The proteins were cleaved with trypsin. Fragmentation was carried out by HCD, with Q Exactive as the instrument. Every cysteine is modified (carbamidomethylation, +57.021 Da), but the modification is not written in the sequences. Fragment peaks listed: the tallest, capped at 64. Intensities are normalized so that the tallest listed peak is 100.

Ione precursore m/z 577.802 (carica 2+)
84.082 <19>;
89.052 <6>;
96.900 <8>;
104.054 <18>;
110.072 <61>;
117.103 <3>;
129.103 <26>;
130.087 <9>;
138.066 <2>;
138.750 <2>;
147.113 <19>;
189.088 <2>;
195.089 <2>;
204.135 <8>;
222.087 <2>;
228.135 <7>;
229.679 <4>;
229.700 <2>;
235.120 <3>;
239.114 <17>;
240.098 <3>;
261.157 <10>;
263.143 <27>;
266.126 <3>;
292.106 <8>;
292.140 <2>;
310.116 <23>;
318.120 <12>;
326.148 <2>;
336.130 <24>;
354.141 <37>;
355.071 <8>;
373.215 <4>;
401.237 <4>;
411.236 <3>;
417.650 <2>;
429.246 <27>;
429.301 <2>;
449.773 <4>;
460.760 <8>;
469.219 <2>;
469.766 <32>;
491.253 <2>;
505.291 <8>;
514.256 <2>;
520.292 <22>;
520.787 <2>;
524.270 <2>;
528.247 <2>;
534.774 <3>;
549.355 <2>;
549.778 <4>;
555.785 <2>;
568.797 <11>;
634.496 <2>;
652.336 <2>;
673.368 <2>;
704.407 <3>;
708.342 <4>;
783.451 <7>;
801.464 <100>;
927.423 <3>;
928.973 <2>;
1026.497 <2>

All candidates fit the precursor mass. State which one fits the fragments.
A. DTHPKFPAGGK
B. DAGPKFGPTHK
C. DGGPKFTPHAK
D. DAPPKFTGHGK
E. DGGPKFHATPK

DTHPKFPAGGK, labeled A.

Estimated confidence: 99%
Interpreted peaks: 801.464 = y8+; 110.072 = imm. H; 354.141 = b3+; 469.766 = y9++; 429.246 = y5+; 129.103 = y1-H2O+; 336.130 = b3-H2O+; 520.292 = y10++; 84.082 = imm. K-NH3; 147.113 = y1+; 239.114 = TH internal; 568.797 = parent-H2O++; 261.157 = y3+; 130.087 = y1-NH3+; 204.135 = y2+; 708.342 = b6-H2O+; 401.237 = y8++; 704.407 = y7+; 235.120 = HP internal; 326.148 = a3+; 189.088 = a2+